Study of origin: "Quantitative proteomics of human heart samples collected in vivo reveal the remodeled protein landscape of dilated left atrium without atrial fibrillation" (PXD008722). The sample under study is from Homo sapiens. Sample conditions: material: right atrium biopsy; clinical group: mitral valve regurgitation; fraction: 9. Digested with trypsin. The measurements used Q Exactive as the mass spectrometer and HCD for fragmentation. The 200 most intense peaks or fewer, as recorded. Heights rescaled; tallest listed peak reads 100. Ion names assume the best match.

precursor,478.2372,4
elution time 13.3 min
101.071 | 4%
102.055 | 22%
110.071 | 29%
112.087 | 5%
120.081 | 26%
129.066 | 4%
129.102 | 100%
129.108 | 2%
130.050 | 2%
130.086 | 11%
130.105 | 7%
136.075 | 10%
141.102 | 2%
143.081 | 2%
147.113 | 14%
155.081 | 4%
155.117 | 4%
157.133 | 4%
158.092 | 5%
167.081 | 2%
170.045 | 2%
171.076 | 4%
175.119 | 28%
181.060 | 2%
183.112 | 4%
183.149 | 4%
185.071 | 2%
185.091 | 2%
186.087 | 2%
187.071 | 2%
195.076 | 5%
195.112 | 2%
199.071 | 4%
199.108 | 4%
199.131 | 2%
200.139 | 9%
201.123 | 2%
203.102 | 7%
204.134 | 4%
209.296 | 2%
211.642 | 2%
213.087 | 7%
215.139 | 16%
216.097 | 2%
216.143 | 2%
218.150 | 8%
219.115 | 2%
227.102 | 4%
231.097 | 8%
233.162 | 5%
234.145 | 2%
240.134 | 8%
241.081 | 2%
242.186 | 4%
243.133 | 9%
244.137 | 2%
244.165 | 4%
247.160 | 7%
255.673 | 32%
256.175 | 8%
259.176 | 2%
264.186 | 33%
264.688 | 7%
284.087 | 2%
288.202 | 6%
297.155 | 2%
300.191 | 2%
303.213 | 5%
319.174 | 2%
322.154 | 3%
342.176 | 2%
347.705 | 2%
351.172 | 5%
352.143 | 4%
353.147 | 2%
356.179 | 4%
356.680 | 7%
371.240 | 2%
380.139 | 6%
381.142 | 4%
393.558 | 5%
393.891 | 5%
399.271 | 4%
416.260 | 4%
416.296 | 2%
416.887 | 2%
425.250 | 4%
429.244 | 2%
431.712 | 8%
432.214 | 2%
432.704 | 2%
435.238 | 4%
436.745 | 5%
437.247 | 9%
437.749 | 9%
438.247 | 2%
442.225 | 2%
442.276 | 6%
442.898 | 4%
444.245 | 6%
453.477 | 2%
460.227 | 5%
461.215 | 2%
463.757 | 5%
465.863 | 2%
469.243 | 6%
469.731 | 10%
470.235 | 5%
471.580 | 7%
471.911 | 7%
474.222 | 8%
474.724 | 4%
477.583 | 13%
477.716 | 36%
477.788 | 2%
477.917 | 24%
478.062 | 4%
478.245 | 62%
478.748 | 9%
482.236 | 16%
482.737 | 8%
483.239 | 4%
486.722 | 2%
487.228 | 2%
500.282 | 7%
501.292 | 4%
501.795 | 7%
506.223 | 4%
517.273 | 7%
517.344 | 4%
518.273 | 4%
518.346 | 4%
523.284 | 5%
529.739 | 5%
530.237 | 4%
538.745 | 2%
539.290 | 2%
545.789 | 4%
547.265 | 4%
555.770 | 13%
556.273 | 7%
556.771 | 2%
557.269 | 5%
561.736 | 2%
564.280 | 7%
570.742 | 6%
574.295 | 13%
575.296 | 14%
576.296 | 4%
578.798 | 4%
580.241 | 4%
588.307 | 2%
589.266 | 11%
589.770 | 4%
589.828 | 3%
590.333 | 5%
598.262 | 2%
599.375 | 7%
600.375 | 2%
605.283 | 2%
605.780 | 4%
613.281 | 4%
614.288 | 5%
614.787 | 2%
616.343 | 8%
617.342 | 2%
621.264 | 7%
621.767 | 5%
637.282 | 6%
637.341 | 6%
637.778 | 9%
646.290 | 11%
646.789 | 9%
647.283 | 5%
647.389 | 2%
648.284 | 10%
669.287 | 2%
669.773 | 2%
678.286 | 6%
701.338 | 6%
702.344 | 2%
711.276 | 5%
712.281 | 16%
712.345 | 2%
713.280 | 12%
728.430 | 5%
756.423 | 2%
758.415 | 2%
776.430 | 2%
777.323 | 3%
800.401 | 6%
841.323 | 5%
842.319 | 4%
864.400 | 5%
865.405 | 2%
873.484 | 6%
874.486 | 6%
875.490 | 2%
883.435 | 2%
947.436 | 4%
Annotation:
- 175.119: y1
- 322.154: y2
- 435.238: y3
- 564.280: y4
- 701.338: y5
- 351.172: y5²⁺
- 864.400: y6
- 432.704: y6²⁺
- 506.223: y7²⁺
- 570.742: y8²⁺
- 621.264: y9²⁺
- 678.286: y10²⁺
- 129.102: b2²⁺
- 371.240: b3
- 442.276: b4
- 158.092: y1-NH3
- 500.282: y4-CH4SO
- 637.341: y5-CH4SO
- 319.174: y5-CH4SO²⁺
- 800.401: y6-CH4SO
- 947.436: y7-CH4SO
- 474.222: y7-CH4SO²⁺
- 538.745: y8-CH4SO²⁺
- 561.736: y8-H2O²⁺
- 589.266: y9-CH4SO²⁺
- 646.290: y10-CH4SO²⁺
- 669.287: y10-H2O²⁺
- 669.773: y10-NH3²⁺
- 425.250: b4-NH3
- 102.055: imm. E
- 110.071: imm. H
- 112.087: imm. R-NH3
- 136.075: imm. Y
- 474.724: y7-CH4SO²⁺ M+1
- 589.770: y9-CH4SO²⁺ M+1
- 621.767: y9²⁺ M+1
- 646.789: y10-CH4SO²⁺ M+1
- 702.344: y5 M+1
- 865.405: y6 M+1
Ranking:
1) KKNAINTEM[Oxidation]YHEIM[Oxidation]R (99%)
Theoretical neutral mass: 1908.9186 Da | Matched intensity: 27% | Protein: Enoyl-CoA delta isomerase 2 (ECI2, O75521) | Species: Homo sapiens | Order not fixed by the main ion series: none